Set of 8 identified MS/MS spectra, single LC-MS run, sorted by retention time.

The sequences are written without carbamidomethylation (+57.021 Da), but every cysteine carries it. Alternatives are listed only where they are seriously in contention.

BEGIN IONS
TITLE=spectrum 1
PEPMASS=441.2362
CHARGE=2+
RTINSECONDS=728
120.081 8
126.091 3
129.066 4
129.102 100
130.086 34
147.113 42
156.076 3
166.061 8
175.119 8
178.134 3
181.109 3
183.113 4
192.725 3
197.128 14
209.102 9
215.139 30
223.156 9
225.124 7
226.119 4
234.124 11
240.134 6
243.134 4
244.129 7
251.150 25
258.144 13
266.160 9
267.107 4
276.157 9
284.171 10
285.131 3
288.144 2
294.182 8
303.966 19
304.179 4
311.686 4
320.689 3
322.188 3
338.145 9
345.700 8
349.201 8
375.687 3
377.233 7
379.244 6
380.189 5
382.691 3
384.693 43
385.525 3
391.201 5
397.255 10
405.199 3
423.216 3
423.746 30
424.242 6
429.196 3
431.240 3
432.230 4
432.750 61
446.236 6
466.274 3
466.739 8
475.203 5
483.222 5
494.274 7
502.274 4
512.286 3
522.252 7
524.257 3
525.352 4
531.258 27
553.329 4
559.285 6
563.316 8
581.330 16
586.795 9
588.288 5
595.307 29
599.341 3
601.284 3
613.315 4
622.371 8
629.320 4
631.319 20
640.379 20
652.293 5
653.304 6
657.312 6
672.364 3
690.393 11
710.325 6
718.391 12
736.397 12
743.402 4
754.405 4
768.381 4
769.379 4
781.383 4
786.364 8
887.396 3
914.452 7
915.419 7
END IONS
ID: LHEAHFK
Match confidence: 0.99
Chemical formula: C41H60N12O10
Protein match: Nucleolar and spindle-associated protein 1 (NUSAP1, Q9BXS6)
Peak annotations: 120.081 (Imm-F); 129.102 (y1-H2O); 130.086 (y1-NH3); 147.113 (y1); 223.156 (a2); 226.119 (b4++); 251.150 (b2); 294.182 (y2); 338.145 (internal HEA); 375.687 (y6-H2O++); 380.189 (b3); 384.693 (y6++); 431.240 (y3); 432.230 (p-H2O++); 475.203 (internal HEAH); 502.274 (y4); 588.288 (b5); 613.315 (y5-H2O); 631.319 (y5); 768.381 (y6)

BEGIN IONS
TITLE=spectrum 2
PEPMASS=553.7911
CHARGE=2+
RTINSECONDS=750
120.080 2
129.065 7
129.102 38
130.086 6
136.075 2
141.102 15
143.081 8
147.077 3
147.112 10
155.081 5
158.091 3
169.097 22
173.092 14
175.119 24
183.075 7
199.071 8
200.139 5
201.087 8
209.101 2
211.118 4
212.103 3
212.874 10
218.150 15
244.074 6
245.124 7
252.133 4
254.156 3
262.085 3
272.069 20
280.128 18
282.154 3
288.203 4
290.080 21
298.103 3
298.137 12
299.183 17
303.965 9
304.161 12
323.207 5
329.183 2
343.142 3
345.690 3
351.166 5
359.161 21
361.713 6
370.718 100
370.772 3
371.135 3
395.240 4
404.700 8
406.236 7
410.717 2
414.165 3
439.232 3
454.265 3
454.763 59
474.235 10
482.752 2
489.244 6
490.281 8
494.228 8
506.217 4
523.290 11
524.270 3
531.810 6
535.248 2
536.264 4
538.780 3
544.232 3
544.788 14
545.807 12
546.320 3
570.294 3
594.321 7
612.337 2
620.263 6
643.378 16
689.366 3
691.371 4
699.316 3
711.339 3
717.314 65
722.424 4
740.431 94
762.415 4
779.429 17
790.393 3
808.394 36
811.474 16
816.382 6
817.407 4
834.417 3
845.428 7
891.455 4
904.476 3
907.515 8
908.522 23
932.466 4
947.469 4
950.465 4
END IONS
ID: AARPSSFQSR
Match confidence: 0.90
Chemical formula: C46H75N17O15
Protein match: Opioid growth factor receptor (OGFR, Q9NZT2)
Peak annotations: 120.080 (Imm-F); 143.081 (b2); 158.091 (y1-NH3); 175.119 (y1); 245.124 (y2-NH3); 282.154 (b3-NH3); 299.183 (b3); 404.700 (y7++); 474.235 (y8-NH3++); 482.752 (y8++); 544.788 (p-H2O++); 570.294 (b6); 711.339 (y6); 790.393 (y7-H2O); 808.394 (y7); 845.428 (b8); 932.466 (b9); 947.469 (y8-NH3)

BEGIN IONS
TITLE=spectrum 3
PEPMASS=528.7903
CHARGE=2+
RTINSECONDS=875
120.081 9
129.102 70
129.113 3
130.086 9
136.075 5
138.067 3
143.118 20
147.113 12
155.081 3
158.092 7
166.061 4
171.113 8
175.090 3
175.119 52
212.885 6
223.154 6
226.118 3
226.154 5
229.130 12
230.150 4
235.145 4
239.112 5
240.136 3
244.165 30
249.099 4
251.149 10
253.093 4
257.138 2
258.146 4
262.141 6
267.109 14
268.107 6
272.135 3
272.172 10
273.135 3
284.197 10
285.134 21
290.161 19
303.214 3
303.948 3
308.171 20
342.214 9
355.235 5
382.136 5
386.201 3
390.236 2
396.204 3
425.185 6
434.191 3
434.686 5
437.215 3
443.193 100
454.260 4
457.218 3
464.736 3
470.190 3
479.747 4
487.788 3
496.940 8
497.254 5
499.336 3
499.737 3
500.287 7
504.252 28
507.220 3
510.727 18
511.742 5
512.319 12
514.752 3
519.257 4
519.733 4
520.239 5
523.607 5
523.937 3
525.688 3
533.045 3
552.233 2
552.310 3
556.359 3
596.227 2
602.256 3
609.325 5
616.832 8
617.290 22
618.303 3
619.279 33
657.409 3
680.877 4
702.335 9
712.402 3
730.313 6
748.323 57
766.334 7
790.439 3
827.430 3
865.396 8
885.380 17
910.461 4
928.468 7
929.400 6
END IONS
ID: KTDHLSLDK
Match confidence: 0.90
Chemical formula: C45H77N13O16
Protein match: Arf-GAP with SH3 domain, ANK repeat and PH domain-containing protein 1 (ASAP1, Q9ULH1)
Peak annotations: 129.102 (y1-H2O); 130.086 (y1-NH3); 147.113 (y1); 230.150 (b2); 262.141 (y2); 464.736 (y8++); 712.402 (y6); 827.430 (y7); 910.461 (b8); 928.468 (y8)

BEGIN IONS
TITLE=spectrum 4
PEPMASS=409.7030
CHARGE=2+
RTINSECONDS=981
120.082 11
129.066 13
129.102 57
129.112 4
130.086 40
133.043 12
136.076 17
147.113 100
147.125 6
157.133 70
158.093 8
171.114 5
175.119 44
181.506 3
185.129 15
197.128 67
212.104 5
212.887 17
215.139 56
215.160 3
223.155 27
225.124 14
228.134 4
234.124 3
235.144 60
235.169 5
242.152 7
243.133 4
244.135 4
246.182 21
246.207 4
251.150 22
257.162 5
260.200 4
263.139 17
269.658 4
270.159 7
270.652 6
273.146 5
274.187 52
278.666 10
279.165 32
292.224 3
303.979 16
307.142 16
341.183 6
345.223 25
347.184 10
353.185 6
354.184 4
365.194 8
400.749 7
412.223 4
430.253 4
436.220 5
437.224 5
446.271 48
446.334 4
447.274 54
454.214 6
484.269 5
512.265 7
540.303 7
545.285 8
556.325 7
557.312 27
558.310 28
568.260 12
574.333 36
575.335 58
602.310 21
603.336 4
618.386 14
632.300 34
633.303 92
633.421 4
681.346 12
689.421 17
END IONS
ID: GIGHFCK
Match confidence: 0.90
Chemical formula: C36H55N11O9S
Protein match: L-serine dehydratase/L-threonine deaminase (SDS, P20132)
Peak annotations: 120.082 (Imm-F); 129.102 (y1-H2O); 130.086 (y1-NH3); 133.043 (Imm-C(cam)); 147.113 (y1); 171.114 (b2); 228.134 (b3); 307.142 (y2); 347.184 (b4-H2O); 365.194 (b4); 454.214 (y3); 484.269 (a5); 512.265 (b5)

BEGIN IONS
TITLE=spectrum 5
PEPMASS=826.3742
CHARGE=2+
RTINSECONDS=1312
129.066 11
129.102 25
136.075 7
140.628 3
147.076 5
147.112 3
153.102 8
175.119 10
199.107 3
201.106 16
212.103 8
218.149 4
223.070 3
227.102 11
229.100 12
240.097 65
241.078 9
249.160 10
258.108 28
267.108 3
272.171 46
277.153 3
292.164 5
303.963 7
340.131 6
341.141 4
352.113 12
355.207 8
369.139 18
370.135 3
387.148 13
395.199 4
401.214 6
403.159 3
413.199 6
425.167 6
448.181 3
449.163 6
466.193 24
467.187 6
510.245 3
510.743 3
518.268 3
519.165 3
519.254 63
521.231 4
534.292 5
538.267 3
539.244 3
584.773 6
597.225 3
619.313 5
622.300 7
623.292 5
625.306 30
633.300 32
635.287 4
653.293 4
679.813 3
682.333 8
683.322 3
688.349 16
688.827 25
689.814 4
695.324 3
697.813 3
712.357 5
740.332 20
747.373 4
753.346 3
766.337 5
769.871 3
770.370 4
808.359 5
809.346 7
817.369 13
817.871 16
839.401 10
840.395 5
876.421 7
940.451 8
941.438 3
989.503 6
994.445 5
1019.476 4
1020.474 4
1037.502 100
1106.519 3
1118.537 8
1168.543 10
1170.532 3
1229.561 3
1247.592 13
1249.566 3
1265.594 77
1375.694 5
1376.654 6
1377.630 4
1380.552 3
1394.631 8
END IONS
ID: EQEPMPTVDSHEPR
Match confidence: 0.99
Chemical formula: C68H106N20O26S
Protein match: Jupiter microtubule associated homolog 2 (JPT2, Q9H910)
Peak annotations: 175.119 (y1); 199.107 (internal PT); 201.106 (internal PM-CO); 227.102 (internal EP); 229.100 (internal PM); 240.097 (b2-H2O); 258.108 (b2); 267.108 (internal HE); 272.171 (y2); 369.139 (b3-H2O); 387.148 (b3); 401.214 (y3); 413.199 (internal PTVD); 466.193 (b4-H2O); 510.245 (y9-H2O++); 510.743 (y9-NH3++); 519.254 (y9++); 538.267 (y4); 584.773 (y10++); 597.225 (b5-H2O); 625.306 (y5); 633.300 (y11++); 697.813 (y12++); 740.332 (y6); 753.346 (y13-NH3++); 817.369 (p-H2O++); 817.871 (p-H2O++ iso1); 839.401 (y7); 940.451 (y8); 1020.474 (y9-NH3); 1037.502 (y9); 1168.543 (y10); 1247.592 (y11-H2O); 1265.594 (y11); 1394.631 (y12)

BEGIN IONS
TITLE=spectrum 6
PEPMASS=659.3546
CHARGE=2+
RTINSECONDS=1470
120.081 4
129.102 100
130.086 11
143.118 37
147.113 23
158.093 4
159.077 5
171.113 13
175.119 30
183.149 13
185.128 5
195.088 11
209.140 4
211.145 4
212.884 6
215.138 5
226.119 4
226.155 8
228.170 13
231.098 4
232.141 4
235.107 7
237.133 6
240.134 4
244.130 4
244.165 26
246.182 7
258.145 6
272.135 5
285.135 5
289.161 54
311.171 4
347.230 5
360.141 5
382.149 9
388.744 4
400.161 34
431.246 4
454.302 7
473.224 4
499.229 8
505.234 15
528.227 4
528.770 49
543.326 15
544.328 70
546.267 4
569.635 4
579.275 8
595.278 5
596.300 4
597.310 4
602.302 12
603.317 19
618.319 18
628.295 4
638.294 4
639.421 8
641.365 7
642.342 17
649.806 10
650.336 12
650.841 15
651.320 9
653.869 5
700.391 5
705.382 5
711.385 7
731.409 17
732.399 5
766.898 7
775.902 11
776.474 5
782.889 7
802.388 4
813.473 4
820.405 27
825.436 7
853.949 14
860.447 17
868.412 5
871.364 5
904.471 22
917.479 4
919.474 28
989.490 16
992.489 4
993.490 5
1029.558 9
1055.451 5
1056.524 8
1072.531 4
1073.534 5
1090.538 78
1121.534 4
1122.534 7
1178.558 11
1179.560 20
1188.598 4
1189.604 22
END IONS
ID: KVTEELLTDNR
Match confidence: 0.99
Chemical formula: C55H96N16O21
Protein match: Signal recognition particle subunit SRP68 (SRP68, Q9UHB9)
Peak annotations: 158.093 (y1-NH3); 175.119 (y1); 211.145 (b2-NH3); 228.170 (b2); 272.135 (y2-NH3); 289.161 (y2); 360.141 (internal TEE); 473.224 (internal TEEL); 505.234 (y4); 618.319 (y5); 650.841 (p-NH3++); 700.391 (b6); 731.409 (y6); 813.473 (b7); 860.447 (y7); 989.490 (y8); 1029.558 (b9); 1072.531 (y9-H2O); 1073.534 (y9-H2O iso1); 1090.538 (y9); 1189.604 (y10)
Probable second peptide in the scan: DFHVDEQTTVK [z=2] - 147.113 (y1); 246.182 (y2); 347.230 (y3); 400.161 (b3); 499.229 (b4); 705.382 (y6); 820.405 (y7); 871.364 (b7); 919.474 (y8)

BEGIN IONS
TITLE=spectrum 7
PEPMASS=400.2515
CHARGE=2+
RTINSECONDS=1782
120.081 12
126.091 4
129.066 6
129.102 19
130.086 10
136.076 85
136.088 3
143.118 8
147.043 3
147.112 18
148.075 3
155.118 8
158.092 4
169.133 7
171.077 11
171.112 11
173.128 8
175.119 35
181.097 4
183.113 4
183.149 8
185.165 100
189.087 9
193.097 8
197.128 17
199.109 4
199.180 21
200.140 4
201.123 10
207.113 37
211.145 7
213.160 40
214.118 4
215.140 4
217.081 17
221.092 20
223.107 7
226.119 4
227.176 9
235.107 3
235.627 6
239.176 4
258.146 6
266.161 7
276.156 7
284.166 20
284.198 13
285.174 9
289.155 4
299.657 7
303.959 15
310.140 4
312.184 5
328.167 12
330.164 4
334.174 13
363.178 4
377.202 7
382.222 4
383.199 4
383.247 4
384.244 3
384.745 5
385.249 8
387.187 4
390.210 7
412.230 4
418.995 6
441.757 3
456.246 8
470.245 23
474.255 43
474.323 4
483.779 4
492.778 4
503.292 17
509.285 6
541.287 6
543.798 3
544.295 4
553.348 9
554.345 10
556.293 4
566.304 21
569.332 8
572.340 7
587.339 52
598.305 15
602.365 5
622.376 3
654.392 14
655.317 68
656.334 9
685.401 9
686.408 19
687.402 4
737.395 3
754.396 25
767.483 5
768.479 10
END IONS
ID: IVLPTEK
Match confidence: 0.99
Chemical formula: C37H66N8O11
Protein match: Deoxynucleotidyltransferase terminal-interacting protein 2 (DNTTIP2, Q5QJE6)
Peak annotations: 129.102 (y1-H2O); 130.086 (y1-NH3); 147.112 (y1); 185.165 (a2); 213.160 (b2); 258.146 (y2-H2O); 276.156 (y2); 377.202 (y3); 456.246 (y4-H2O); 474.255 (y4); 569.332 (y5-H2O); 587.339 (y5); 686.408 (y6)

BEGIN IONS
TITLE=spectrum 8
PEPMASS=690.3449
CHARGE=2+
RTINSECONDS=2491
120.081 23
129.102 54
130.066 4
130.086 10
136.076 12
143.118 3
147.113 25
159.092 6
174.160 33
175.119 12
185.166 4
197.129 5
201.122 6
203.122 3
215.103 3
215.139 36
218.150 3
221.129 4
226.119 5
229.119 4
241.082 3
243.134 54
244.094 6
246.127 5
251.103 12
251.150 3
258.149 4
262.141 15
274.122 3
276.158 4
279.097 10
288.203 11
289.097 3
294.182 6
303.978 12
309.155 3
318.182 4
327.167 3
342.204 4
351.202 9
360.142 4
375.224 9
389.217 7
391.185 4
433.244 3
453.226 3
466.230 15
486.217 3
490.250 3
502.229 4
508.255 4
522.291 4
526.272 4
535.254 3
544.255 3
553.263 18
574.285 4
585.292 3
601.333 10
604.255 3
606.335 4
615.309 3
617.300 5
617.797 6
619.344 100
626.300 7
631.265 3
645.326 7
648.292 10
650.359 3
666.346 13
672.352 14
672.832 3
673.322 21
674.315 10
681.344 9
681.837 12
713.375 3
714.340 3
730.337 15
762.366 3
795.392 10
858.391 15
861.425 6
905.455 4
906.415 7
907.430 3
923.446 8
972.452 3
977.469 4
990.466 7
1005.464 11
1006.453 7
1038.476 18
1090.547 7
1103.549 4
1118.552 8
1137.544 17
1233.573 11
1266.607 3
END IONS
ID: TRDELDQFLDK
Match confidence: 0.99
Chemical formula: C59H94N16O22
Protein match: Ribosome biogenesis protein BOP1 (BOP1, Q14137)
Peak annotations: 120.081 (Imm-F); 129.102 (y1-H2O); 130.086 (y1-NH3); 147.113 (y1); 262.141 (y2); 375.224 (y3); 389.217 (internal QFL); 486.217 (internal ELDQ); 502.229 (b4); 522.291 (y4); 553.263 (y9-NH3++); 615.309 (b5); 617.300 (b10++); 617.797 (b10++ iso1); 650.359 (y5); 681.344 (p-H2O++); 681.837 (p-NH3++); 730.337 (b6); 858.391 (b7); 861.425 (y7-NH3); 977.469 (a8); 990.466 (y8-NH3); 1005.464 (b8); 1090.547 (a9); 1118.552 (b9); 1233.573 (b10)

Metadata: The material is from Homo sapiens. Experimental condition: strain: RD cell line; EV-A71 strain H; material: cells; medium: DMEM with 2% FBS; treatment: EV-A71 infection + Pien Tze Huang; dose: 20 µg/mL Pien Tze Huang; MOI 0.01; time: 24 h. The digest was prepared with trypsin. Acquisition: HCD on Q Exactive HF.